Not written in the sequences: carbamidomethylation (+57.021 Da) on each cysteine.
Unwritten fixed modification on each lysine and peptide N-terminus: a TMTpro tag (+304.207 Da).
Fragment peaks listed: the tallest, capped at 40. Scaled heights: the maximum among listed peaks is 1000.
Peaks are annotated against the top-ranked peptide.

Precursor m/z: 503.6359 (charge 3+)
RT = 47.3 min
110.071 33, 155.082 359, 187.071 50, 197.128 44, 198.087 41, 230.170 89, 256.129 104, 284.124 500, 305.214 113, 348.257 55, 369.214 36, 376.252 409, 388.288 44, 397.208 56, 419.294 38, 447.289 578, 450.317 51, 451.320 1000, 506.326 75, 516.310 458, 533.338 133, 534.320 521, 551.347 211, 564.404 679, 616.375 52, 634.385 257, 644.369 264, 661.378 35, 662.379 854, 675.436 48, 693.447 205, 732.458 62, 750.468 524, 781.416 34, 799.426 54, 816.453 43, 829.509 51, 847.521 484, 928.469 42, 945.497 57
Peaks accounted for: 451.32 y1, 564.40 y2, 693.45 y3, 750.47 y4, 847.52 y5, 376.25 b1, 447.29 b2, 534.32 b3, 662.38 b4, 816.45 b6, 945.50 b7, 675.44 y3-H2O, 732.46 y4-H2O, 829.51 y5-H2O, 516.31 b3-H2O, 644.37 b4-H2O, 799.43 b6-NH3, 928.47 b7-NH3, 348.26 a1, 419.29 a2, 506.33 a3, 634.39 a4, 155.08 internal-PG, 187.07 internal-GE, 284.12 internal-PGE, 397.21 internal-PGEL, 305.21 cleaved tag
Proposed peptide: AASQPGELK
Probability correct: 99%
Modifications: only the fixed ones; Elemental formula: C54[13C]14H115N13[15N]4O20; Share of listed intensity explained: 90%; Bond coverage: 8 of 8; Protein: Carboxypeptidase E (Cpe, P15087); Measured neutral mass: 1507.886 Da

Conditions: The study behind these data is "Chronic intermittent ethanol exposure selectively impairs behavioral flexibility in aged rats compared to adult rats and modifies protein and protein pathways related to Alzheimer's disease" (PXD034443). The sample originates from Rattus norvegicus. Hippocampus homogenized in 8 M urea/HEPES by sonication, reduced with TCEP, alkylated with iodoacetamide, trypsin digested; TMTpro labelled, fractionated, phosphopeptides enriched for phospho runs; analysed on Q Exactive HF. Recorded for this sample: material: hippocampus; time: young adult (8 weeks old at start); tmt mix: ethanol gavage and water gavage rats; fraction: 1. The digestion used trypsin. For these measurements the instrument was Q Exactive HF.